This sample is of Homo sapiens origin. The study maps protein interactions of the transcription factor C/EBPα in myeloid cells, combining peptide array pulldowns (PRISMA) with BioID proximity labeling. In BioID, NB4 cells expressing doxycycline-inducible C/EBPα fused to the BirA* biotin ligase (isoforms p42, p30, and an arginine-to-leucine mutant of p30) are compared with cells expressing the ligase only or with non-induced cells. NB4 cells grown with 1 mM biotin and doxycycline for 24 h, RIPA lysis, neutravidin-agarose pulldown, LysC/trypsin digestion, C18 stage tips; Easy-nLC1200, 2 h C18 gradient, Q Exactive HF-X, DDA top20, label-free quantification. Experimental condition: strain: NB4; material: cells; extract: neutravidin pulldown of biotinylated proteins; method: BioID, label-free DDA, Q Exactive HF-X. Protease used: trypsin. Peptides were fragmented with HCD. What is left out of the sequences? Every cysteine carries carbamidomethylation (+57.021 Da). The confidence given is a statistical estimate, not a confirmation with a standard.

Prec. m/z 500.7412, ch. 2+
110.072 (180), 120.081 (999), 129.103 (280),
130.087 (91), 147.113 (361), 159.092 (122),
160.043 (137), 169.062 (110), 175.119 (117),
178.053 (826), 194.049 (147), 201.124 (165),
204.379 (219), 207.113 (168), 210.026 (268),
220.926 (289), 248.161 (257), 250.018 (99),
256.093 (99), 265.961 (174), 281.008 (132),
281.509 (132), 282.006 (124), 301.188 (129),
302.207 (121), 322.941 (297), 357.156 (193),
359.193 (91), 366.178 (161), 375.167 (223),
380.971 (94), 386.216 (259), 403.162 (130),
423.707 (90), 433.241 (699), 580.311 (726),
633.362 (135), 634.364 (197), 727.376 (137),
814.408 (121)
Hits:
1. EGSFFGQTK | confident, 99%
PTMs: none
Monoisotopic mass: 999.4662 Da
Precursor mass error: +1.7 ppm
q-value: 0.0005
Precursor neutral mass: 999.468 Da
Order not fixed by the main ion series: E1-G2, G6-Q7
Peaks accounted for:
- y1, 147.11
- y2, 248.16
- y4, 433.24
- y5, 580.31
- y6, 727.38
- y7, 814.41
- y1-H2O, 129.10
- y1-NH3, 130.09
- y3-NH3, 359.19
- b2-H2O, 169.06
- b3-H2O, 256.09
- b4-H2O, 403.16
- immonium F, 120.08